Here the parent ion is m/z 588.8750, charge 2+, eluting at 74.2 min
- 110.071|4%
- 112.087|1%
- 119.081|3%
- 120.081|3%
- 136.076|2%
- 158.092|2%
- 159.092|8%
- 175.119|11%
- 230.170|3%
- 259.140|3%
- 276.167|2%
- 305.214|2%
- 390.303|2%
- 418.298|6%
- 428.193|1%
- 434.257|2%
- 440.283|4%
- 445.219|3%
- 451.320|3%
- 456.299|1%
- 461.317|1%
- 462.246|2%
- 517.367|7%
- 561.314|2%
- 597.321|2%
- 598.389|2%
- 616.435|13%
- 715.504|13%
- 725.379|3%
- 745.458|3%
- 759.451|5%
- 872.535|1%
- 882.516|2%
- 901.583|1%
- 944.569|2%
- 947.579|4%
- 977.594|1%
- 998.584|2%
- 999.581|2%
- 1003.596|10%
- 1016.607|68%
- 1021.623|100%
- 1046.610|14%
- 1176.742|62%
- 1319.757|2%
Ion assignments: imm R-17 112.087, y(1)-17 158.092, imm W 159.092, y(1) 175.119, y(2)-17 259.140, y(2) 276.167, whole tag 305.214, a(1) 390.303, b(1) 418.298, y(3)-17 445.219, y(3) 462.246, b(2) 517.367, y(4) 561.314, b(3) 616.435, b(4) 715.504, y(6) 759.451, b(5) 901.583, precursor 1176.742
Peptide matches: {"[TMTpro]-LVVVWTR": "99%"}
Modified residues: a TMTpro tag on the N-terminus; Chemical formula: C50[13C]7H94N12[15N]2O12; Explained intensity: 37%; Cleavages seen: 6 of 6

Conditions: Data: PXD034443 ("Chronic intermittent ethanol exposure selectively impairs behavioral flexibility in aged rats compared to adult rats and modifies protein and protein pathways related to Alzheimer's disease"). Sample: Rattus norvegicus. Digestion of the proteins employed trypsin. Spectra from Q Exactive HF.